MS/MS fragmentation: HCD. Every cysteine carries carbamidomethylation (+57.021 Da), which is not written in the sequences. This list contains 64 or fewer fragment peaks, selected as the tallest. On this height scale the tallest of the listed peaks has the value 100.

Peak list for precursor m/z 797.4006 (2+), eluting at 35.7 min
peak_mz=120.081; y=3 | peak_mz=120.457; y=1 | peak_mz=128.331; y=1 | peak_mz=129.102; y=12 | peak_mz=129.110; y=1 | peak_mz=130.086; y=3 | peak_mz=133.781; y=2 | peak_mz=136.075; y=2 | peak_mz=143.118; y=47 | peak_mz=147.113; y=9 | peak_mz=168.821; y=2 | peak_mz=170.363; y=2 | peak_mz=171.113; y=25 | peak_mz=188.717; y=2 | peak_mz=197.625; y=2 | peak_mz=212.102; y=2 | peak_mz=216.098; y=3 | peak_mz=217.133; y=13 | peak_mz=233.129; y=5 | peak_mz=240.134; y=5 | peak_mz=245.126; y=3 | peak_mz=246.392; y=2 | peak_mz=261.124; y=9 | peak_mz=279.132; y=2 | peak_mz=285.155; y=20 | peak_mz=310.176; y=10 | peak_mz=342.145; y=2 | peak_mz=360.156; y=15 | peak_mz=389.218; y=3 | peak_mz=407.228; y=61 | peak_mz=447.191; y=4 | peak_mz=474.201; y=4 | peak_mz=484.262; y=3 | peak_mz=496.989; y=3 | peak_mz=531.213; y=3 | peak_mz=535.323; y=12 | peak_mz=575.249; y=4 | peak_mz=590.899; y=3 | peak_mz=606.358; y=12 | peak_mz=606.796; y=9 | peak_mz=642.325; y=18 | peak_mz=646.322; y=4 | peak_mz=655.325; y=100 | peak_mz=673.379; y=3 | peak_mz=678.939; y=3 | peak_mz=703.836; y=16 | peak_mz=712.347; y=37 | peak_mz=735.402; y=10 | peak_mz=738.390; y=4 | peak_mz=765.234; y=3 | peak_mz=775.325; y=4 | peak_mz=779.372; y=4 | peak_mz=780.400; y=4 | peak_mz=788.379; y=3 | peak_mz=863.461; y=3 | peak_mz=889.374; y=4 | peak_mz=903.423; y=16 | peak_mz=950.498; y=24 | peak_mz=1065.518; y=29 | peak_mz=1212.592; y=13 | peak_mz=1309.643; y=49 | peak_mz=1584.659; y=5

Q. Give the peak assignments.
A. 655.33: y11²⁺; 407.23: y3; 1309.64: y11; 143.12: a2; 712.35: y12²⁺; 1065.52: y9; 171.11: b2; 950.50: y8; 285.16: b3; 703.84: y12-NH3²⁺; 360.16: internal-PFD; 217.13: internal-PF-CO; 1212.59: y10; 129.10: y1-H2O; 606.36: y5; 535.32: y4; 310.18: y2; 735.40: y6; 606.80: y10²⁺; 261.12: internal-PY; 147.11: y1; 233.13: internal-PY-CO; 646.32: y11-H2O²⁺; 474.20: internal-NPFD; 575.25: internal-PFDSQ; 863.46: y7; 216.10: internal-SQ; 389.22: y3-H2O; 120.08: immonium F; 130.09: y1-NH3; 245.13: internal-PF; 136.08: immonium Y; 212.10: internal-NP

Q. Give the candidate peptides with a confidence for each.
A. GINPFDSQEAKPYK, 0.99

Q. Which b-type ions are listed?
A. b2 and b3.

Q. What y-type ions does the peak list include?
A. y1, y2, y3, y4, y5, y6, y7, y8, y9, y10, y11 and y12.

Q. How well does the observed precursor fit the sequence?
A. Against the calculated m/z of 797.3990, the error is +2.0 ppm.

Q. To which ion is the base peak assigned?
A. The m/z 655.325 peak is y11²⁺, meaning the last 11 residues (PFDSQEAKPYK), charge 2+.